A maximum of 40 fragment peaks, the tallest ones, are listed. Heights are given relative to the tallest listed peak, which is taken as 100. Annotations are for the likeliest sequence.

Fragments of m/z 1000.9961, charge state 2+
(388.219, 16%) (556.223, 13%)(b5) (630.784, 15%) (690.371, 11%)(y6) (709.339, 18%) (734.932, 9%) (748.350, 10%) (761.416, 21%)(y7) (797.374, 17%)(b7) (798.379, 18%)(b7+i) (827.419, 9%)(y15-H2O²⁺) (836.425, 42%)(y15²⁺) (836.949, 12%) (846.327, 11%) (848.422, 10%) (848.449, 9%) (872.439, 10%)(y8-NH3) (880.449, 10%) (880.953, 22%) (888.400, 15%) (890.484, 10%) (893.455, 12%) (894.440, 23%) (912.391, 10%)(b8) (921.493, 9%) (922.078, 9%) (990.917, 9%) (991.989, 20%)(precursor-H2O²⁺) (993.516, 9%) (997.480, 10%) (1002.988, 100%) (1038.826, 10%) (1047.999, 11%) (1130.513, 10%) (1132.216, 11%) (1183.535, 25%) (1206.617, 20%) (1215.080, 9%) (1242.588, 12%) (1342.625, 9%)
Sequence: VDDPELQDSIQASLDSIR
Confidence: 90%
PTMs: none
Precursor error: +3.9 ppm
Matched intensity: 27%
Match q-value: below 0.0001
Source protein: Isoform 2 of Arf-GAP with GTPase, ANK repeat and PH domain-containing protein 2 (AGAP2, Q99490-2)

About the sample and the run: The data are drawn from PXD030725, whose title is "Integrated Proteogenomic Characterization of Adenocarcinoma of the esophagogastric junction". This sample is of Homo sapiens origin. Experimental condition: material: esophagogastric junction tissue. The peptides result from digestion with trypsin. Instrument: autoflex.